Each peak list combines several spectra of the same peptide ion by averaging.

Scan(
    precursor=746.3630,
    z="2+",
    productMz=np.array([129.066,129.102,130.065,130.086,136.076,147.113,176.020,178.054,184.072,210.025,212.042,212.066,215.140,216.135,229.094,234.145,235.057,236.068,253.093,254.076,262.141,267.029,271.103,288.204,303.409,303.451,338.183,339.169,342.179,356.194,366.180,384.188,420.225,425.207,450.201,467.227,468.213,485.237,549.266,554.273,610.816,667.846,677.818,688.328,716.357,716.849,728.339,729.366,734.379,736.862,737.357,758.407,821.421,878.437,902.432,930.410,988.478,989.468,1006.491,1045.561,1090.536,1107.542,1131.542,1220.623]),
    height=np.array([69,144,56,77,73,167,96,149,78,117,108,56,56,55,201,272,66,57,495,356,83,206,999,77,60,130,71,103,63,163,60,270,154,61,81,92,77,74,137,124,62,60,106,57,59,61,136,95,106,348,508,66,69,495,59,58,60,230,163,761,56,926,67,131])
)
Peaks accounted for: 129.102 [y1-H2O+] | 130.086 [y1-NH3+] | 147.113 [y1+] | 216.135 [y2-H2O+] | 234.145 [y2+] | 420.225 [y3+] | 468.213 [b4-H2O+] | 549.266 [y4+] | 554.273 [y10++] | 610.816 [y11++] | 667.846 [y12++] | 734.379 [y6+] | 737.357 [precursor-H2O++] | 821.421 [y7+] | 878.437 [y8+] | 988.478 [y9-H2O+] | 989.468 [y9-NH3+] | 1006.491 [y9+] | 1107.542 [y10+] | 1220.623 [y11+]
Likeliest peptide: [+43.0058]-NNITQGSGKEWSK
Est. probability: 99%
Formula: C62H98N20O23; Calculated mass: 1490.7114 Da; Matched intensity: 38%; Backbone bonds with an ion: 11 of 12; Order not fixed by the main ion series: G8-K9

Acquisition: The biological source of the sample is Escherichia coli. The method of fragmentation was HCD.